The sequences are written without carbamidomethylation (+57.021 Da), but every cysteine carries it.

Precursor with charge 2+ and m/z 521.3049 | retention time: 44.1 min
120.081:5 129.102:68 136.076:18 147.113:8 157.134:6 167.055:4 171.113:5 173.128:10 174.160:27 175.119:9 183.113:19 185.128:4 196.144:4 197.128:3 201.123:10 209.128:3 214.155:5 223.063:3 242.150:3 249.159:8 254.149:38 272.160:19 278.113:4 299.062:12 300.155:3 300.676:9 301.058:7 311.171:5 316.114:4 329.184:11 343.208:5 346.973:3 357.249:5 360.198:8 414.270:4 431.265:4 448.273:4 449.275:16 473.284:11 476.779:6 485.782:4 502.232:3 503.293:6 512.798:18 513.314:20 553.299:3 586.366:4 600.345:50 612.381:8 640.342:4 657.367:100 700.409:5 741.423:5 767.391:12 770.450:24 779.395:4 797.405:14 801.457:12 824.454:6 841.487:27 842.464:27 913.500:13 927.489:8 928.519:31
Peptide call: ISALGPGGLTR
Reliability: 0.99
Mods: none; Molecular formula: C45H80N14O14; Precursor error: -2.5 ppm; Share of listed intensity explained: 49%; Bonds covered: 7 of 10; Neutral mass: 1040.595 Da; Residues the ladder does not order: G7-T10
Explained peaks: 657.367 [y7], 600.345 [y6], 254.149 [b3-H2O], 928.519 [y10], 841.487 [y9], 770.450 [y8], 272.160 [b3], 183.113 [b2-H2O], 329.184 [y7++], 173.128 [a2], 201.123 [b2], 175.119 [y1], 300.676 [y6++], 824.454 [y9-NH3], 157.134 [internal AL-CO], 503.293 [y5], 171.113 [internal LG], 640.342 [y7-NH3], 185.128 [internal AL], 242.150 [internal ALG]

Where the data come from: The peptides come from proteins digested with trypsin. The mass spectrometer used for acquisition was Q Exactive HF.